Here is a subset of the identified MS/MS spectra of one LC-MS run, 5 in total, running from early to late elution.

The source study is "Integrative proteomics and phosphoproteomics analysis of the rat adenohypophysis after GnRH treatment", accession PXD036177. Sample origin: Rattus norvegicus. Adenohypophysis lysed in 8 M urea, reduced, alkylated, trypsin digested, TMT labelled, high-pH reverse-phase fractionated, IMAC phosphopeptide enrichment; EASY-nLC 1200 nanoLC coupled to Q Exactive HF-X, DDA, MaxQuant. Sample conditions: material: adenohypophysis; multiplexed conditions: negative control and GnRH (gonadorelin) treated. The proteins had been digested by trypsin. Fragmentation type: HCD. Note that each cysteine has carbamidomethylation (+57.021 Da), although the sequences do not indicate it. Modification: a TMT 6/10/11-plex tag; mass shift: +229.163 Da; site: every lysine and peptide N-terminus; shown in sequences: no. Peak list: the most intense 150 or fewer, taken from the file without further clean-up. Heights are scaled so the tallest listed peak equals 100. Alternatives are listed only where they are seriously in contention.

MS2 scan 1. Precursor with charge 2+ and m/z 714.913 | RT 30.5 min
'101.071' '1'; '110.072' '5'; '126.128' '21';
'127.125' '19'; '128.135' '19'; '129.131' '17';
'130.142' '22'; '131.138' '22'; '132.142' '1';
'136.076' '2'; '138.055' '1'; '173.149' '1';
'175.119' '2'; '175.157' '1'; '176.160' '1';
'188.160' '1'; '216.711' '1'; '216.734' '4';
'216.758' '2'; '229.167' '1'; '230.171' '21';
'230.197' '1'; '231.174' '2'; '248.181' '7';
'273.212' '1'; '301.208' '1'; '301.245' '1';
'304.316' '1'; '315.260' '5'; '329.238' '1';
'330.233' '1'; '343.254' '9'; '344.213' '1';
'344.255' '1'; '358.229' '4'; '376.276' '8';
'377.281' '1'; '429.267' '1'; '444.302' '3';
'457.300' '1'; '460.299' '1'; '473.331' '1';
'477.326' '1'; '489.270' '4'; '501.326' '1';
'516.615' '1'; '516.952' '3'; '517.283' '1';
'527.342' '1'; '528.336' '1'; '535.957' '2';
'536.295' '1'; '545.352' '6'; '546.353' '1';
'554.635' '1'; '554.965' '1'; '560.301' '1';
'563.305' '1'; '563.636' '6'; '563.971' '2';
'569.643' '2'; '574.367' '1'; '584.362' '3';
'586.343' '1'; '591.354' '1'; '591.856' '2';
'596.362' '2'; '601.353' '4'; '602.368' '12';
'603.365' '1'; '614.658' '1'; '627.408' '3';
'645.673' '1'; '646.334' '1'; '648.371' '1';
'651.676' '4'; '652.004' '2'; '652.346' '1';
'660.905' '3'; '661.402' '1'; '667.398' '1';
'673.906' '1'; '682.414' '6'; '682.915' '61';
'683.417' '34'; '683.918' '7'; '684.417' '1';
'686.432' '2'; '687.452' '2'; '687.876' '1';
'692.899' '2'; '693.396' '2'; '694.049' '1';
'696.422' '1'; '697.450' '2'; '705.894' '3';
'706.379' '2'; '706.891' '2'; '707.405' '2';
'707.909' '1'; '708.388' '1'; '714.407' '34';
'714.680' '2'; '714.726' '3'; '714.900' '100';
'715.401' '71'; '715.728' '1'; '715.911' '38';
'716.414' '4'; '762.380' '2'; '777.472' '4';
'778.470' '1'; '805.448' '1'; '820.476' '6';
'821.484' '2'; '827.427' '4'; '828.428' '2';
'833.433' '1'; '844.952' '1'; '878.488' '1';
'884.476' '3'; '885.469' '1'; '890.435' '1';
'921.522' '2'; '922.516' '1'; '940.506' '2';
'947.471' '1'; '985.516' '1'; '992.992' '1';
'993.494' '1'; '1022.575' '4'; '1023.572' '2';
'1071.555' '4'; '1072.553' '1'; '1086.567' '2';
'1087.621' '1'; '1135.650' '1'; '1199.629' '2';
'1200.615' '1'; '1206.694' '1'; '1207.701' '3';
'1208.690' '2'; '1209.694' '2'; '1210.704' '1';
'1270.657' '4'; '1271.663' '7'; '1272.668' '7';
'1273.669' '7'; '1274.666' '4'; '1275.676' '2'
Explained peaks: 376.276 y1, 477.326 y2, 884.476 y5, 985.516 y6, 1086.567 y7, 343.254 b1, 444.302 b2, 545.352 b3, 460.299 y2-17, 820.476 y5-64, 921.522 y6-64, 1022.575 y7-64, 527.342 b3-18, 315.260 a1, 682.915 parent-64(2+), 136.076 imm(Y), 230.171 whole tag, 126.128 reporter ion, 127.125 reporter ion, 128.135 reporter ion, 129.131 reporter ion, 130.142 reporter ion, 131.138 reporter ion, 132.142 reporter ion isotope, 231.174 whole tag isotope, 344.255 b1 isotope, 377.281 y1 isotope, 546.353 b3 isotope, 683.417 parent-64(2+) isotope, 683.918 parent-64(2+) 2nd isotope, 684.417 parent-64(2+) 3rd isotope, 821.484 y5-64 isotope, 1023.572 y7-64 isotope
Likeliest peptide: ITTPYM(ox)TK
ID confidence: fairly high
Other contenders: none
Calculated mass: 1427.8100 Da
Explained intensity: 39%

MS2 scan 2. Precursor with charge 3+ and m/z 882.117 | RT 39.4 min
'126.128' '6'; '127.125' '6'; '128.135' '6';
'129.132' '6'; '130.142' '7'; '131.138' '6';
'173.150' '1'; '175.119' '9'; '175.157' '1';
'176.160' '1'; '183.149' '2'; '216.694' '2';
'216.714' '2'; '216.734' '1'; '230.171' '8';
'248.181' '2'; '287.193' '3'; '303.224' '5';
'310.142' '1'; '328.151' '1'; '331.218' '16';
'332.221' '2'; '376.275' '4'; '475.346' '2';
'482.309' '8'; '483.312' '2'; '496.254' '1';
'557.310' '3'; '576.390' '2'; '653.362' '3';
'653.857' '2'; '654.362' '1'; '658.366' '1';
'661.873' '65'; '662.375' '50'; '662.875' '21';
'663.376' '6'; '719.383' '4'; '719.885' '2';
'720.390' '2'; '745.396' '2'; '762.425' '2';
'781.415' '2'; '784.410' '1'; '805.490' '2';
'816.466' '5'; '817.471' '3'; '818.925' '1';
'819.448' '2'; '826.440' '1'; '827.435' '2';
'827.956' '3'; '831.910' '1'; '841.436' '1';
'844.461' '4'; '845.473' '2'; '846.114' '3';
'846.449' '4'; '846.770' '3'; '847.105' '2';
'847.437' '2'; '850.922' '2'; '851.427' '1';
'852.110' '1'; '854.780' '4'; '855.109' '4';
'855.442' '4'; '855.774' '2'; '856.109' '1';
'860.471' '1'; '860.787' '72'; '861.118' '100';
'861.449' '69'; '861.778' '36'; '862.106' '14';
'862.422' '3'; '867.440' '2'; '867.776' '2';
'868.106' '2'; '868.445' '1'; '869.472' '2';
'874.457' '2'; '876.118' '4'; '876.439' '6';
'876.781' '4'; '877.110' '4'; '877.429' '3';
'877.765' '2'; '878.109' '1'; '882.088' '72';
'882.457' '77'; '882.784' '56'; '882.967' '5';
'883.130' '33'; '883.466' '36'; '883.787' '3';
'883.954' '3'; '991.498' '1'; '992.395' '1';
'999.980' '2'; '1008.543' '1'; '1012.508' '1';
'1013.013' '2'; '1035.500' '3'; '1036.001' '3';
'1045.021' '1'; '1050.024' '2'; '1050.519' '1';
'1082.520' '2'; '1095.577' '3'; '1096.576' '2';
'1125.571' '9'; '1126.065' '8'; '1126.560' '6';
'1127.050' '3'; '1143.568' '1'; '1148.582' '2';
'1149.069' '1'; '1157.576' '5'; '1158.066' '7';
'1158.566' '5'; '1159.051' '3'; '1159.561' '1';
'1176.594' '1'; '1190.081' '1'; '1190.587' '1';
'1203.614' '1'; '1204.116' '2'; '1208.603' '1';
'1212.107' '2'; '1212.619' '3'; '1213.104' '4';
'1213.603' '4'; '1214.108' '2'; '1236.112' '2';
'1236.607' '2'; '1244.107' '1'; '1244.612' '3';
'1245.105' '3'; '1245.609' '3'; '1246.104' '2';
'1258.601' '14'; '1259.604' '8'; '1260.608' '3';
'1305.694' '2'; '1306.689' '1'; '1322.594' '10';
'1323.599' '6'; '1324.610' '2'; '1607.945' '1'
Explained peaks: 175.119 y1, 482.309 y4, 661.873 y11(2+), 719.383 y12(2+), 827.435 y14(2+), 1157.576 y20(2+), 331.218 b1, 557.310 b3, 658.366 b4, 745.396 b5, 844.461 b6, 991.498 b7, 1322.594 b10, 781.415 y6-17, 1008.543 y8-17, 1095.577 y9-17, 1305.694 y11-17, 653.362 y11-17(2+), 1035.500 y18-18(2+), 1125.571 y20-64(2+), 1149.069 y20-17(2+), 826.440 b6-18, 1143.568 b9-64, 1258.601 b10-64, 303.224 a1, 816.466 a6, 860.787 parent-64(3+), 876.118 parent-18(3+), 876.439 parent-17(3+), 310.142 internal-PET-18, 328.151 internal-PET, 230.171 whole tag, 126.128 reporter ion, 127.125 reporter ion, 128.135 reporter ion, 129.132 reporter ion, 130.142 reporter ion, 131.138 reporter ion, 332.221 b1 isotope, 483.312 y4 isotope, 662.375 y11(2+) isotope, 662.875 y11(2+) 2nd isotope, 663.376 y11(2+) 3rd isotope, 719.885 y12(2+) isotope, 720.390 y12(2+) 2nd isotope, 817.471 a6 isotope, 861.118 parent-64(3+) isotope, 861.449 parent-64(3+) 2nd isotope, 861.778 parent-64(3+) 3rd isotope, 876.781 parent-17(3+) isotope, 877.110 parent-17(3+) 2nd isotope, 1036.001 y18-18(2+) isotope, 1096.576 y9-17 isotope, 1126.065 y20-64(2+) isotope, 1126.560 y20-64(2+) 2nd isotope, 1259.604 b10-64 isotope, 1260.608 b10-64 2nd isotope, 1306.689 y11-17 isotope, 1323.599 b10 isotope, 1324.610 b10 2nd isotope
Likeliest peptide: TPETSVM(ox)SEDPISNLCRPPLR
ID confidence: high
Other contenders: none
Calculated mass: 2643.3199 Da
Explained intensity: 58%

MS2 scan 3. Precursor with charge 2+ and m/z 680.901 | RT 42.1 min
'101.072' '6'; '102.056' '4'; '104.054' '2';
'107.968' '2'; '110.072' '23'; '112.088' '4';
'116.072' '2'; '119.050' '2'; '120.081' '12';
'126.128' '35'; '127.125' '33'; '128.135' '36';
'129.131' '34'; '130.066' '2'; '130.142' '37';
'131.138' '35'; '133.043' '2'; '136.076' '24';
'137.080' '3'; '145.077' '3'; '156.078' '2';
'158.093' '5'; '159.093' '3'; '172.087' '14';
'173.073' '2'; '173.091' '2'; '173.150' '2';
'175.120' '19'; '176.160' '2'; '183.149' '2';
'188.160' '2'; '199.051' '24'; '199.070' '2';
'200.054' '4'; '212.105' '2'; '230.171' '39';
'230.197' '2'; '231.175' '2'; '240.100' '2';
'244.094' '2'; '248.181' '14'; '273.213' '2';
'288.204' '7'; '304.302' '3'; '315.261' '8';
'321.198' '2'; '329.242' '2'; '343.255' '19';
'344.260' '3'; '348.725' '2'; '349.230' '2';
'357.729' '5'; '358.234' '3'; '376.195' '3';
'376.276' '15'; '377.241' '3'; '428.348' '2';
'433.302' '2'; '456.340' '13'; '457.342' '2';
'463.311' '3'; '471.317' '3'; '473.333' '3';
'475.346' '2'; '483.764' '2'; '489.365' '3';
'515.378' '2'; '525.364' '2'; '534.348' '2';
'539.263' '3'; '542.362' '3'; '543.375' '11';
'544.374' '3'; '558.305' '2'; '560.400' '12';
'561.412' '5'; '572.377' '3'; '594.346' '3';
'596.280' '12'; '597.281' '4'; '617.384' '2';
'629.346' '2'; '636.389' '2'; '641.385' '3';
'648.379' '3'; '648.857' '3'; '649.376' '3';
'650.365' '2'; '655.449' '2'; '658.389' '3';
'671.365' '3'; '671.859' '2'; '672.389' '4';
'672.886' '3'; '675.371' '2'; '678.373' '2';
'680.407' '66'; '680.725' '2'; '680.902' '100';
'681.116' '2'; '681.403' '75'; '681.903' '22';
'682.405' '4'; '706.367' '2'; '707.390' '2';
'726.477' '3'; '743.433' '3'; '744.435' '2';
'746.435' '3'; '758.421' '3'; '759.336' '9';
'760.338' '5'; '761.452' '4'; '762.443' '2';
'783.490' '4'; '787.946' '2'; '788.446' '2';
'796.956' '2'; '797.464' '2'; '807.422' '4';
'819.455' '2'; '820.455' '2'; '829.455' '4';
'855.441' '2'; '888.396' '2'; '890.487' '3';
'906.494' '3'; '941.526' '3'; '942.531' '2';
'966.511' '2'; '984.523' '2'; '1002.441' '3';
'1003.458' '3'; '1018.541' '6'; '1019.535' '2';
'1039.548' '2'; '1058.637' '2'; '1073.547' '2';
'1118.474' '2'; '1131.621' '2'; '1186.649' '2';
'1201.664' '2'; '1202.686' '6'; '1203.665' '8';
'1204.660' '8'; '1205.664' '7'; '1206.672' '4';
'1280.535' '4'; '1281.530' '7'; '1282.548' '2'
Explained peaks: 175.120 y1, 706.367 y6, 819.455 y7, 890.487 y8, 1018.541 y9, 343.255 b1, 471.317 b2, 542.362 b3, 655.449 b4, 726.477 b5, 783.490 b6, 1058.637 b8, 158.093 y1-17, 315.261 a1, 672.389 parent-17(2+), 680.902 parent(2+), 101.072 imm(Q), 112.088 imm(R-17), 120.081 imm(F), 230.171 whole tag, 126.128 reporter ion, 127.125 reporter ion, 128.135 reporter ion, 129.131 reporter ion, 130.142 reporter ion, 131.138 reporter ion, 231.175 whole tag isotope, 344.260 b1 isotope, 672.886 parent-17(2+) isotope, 681.403 parent(2+) isotope, 681.903 parent(2+) 2nd isotope, 682.405 parent(2+) 3rd isotope, 1019.535 y9 isotope
Likeliest peptide: LQALAGFQQR
ID confidence: high
Other contenders: none
Calculated mass: 1359.7826 Da
Explained intensity: 52%

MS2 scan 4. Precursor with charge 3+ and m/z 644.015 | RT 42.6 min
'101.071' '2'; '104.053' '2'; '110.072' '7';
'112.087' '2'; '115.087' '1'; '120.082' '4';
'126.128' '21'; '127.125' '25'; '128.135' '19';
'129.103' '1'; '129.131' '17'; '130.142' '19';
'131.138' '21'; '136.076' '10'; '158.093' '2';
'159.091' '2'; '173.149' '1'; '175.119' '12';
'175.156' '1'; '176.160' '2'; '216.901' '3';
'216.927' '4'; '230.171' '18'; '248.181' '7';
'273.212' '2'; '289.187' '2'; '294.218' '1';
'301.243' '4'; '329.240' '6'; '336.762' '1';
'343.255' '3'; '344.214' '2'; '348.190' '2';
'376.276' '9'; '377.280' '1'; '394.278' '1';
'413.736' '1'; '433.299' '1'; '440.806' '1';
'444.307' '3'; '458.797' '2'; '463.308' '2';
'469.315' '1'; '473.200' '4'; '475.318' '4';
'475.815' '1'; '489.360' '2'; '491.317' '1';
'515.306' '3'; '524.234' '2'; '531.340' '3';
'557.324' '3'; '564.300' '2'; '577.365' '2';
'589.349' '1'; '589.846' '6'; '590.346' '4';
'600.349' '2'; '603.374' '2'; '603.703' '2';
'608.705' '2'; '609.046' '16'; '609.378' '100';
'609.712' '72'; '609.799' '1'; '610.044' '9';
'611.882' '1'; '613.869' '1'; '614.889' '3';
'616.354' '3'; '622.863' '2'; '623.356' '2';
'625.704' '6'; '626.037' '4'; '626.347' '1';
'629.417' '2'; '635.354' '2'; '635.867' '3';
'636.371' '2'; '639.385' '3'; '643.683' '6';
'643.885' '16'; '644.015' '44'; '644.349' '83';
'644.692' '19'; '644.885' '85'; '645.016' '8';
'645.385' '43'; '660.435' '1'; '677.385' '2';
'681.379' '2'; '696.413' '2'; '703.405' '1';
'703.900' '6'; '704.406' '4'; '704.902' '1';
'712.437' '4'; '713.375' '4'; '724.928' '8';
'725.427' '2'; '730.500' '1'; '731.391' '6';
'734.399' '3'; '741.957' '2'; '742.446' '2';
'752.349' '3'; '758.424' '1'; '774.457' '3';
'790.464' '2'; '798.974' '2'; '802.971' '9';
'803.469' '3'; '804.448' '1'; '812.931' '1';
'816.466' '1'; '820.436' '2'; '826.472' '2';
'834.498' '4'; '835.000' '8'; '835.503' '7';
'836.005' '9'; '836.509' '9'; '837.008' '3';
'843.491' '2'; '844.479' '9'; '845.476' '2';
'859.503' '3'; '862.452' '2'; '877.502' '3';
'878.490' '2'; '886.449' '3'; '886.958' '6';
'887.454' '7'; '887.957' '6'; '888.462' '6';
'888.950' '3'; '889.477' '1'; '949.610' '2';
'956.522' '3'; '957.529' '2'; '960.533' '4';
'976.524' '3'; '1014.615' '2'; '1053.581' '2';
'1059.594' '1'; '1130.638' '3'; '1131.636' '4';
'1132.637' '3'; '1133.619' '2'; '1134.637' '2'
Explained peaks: 175.119 y1, 524.234 y4, 752.349 y6, 294.218 b1(2+), 394.278 b3(2+), 458.797 b4(2+), 589.846 b6(2+), 639.385 b7(2+), 703.900 b8(2+), 812.931 b10(2+), 158.093 y1-17, 644.015 parent(3+), 104.053 imm(M), 112.087 imm(R-17), 120.082 imm(F), 230.171 whole tag, 126.128 reporter ion, 127.125 reporter ion, 128.135 reporter ion, 129.131 reporter ion, 130.142 reporter ion, 131.138 reporter ion, 590.346 b6(2+) isotope, 644.349 parent(3+) isotope, 704.406 b8(2+) isotope, 704.902 b8(2+) 2nd isotope
Likeliest peptide: KLSEFDVEMSMR
ID confidence: fairly high
Other contenders: none
Calculated mass: 1929.0106 Da
Explained intensity: 31%

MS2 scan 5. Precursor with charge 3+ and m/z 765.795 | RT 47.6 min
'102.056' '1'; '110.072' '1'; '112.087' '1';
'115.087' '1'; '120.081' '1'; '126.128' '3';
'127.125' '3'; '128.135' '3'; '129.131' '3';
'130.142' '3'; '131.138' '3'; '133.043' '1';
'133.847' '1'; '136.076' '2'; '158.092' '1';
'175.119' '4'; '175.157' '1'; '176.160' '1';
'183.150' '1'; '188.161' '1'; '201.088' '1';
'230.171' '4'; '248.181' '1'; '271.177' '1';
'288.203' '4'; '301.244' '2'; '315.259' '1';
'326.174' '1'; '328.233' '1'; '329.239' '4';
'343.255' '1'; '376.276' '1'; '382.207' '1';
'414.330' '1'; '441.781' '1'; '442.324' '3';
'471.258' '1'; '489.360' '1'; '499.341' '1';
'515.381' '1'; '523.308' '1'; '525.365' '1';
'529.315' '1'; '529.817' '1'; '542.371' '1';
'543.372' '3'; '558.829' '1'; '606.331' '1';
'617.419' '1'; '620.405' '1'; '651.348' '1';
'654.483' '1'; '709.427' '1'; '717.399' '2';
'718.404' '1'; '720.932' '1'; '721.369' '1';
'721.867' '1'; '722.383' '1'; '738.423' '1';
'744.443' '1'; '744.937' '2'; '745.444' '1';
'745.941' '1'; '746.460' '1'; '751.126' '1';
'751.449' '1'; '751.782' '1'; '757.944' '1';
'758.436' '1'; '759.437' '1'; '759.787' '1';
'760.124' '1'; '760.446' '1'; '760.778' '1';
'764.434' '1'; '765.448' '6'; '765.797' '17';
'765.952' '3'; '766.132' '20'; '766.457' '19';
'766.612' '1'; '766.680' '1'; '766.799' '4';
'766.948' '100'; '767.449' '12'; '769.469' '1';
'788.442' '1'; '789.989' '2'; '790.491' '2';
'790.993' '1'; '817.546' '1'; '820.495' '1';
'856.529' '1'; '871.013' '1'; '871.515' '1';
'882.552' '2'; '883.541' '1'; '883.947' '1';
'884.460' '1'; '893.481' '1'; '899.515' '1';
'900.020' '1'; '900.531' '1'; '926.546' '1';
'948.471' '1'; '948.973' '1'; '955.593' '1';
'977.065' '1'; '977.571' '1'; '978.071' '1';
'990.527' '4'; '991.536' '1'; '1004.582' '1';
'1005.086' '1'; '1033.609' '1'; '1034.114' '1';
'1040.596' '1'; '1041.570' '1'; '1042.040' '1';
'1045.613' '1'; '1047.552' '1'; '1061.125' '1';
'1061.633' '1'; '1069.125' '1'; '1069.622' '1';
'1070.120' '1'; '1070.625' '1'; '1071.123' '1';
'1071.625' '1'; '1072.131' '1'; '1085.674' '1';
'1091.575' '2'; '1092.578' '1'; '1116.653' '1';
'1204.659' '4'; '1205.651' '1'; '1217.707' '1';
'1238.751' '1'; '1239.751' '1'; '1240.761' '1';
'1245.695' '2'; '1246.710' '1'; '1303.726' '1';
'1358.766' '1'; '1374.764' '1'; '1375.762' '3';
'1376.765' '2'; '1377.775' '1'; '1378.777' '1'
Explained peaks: 175.119 y1, 288.203 y2, 856.529 y8, 955.593 y9, 1238.751 y12, 789.989 y15(2+), 926.546 y18(2+), 977.065 y19(2+), 343.255 b1, 717.399 b5, 788.442 b6, 529.315 b8(2+), 820.495 b14(2+), 871.013 b15(2+), 899.515 b16(2+), 1004.582 b18(2+), 1061.125 b19(2+), 158.092 y1-17, 271.177 y2-17, 1040.596 b8-17, 315.259 a1, 760.446 a6, 759.787 parent-18(3+), 765.797 parent(3+), 112.087 imm(R-17), 230.171 whole tag, 126.128 reporter ion, 127.125 reporter ion, 128.135 reporter ion, 129.131 reporter ion, 130.142 reporter ion, 131.138 reporter ion, 529.817 b8(2+) isotope, 718.404 b5 isotope, 760.124 parent-18(3+) isotope, 766.132 parent(3+) isotope, 790.491 y15(2+) isotope, 790.993 y15(2+) 2nd isotope, 871.515 b15(2+) isotope, 900.020 b16(2+) isotope, 977.571 y19(2+) isotope, 978.071 y19(2+) 2nd isotope, 1005.086 b18(2+) isotope, 1061.633 b19(2+) isotope, 1239.751 y12 isotope, 1240.761 y12 2nd isotope
Likeliest peptide: LTSADALRPSVVSITGPLIR
ID confidence: high
Other contenders: none
Calculated mass: 2294.3525 Da
Explained intensity: 28%